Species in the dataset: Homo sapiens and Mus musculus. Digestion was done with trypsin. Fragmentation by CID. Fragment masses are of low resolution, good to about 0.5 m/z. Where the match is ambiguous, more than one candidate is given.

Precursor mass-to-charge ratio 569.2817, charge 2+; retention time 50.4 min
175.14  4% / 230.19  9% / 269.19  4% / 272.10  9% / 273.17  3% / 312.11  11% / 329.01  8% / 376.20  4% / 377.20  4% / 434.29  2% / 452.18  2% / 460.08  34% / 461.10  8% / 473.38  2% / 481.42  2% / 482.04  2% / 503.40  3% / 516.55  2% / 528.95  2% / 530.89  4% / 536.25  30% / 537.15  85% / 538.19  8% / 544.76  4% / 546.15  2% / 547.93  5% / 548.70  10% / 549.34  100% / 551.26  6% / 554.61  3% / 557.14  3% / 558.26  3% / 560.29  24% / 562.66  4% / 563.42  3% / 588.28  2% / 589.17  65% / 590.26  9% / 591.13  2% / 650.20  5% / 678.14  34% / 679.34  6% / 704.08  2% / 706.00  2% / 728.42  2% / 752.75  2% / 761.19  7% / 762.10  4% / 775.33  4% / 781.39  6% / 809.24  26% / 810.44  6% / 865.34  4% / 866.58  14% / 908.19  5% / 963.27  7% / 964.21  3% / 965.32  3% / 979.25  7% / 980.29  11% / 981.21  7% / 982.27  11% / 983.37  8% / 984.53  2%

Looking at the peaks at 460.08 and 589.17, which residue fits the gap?
The spacing of 129.09 matches glutamate (E), whose residue mass is 129.04.

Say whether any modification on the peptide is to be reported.
Yes, the following: a TMT 6/10/11-plex tag on the N-terminus.

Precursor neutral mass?
That works out to 1136.549 Da: (m/z − 1.00728) × 2.

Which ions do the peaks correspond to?
* 329.01 = y3
* 460.08 = y4
* 589.17 = y5
* 761.19 = y7
* 377.20 = b1
* 549.34 = b3
* 678.14 = b4
* 809.24 = b5
* 963.27 = b7
* 312.11 = y3-NH3
* 650.20 = a4
* 560.29 = p-H2O++
* 461.10 = y4 isotope
* 590.26 = y5 isotope
* 762.10 = y7 isotope
* 810.44 = b5 isotope
* 964.21 = b7 isotope

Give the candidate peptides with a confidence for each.
1) [TMT6plex]-FGDEMPGR (confidence 0.99)

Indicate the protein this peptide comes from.
Voltage-dependent P/Q-type calcium channel subunit alpha-1A (Cacna1a, P97445, Mus musculus), residues 4 to 11 (shared; other genes: 1).

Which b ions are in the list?
b1, b3, b4, b5 and b7.

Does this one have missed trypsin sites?
It has none.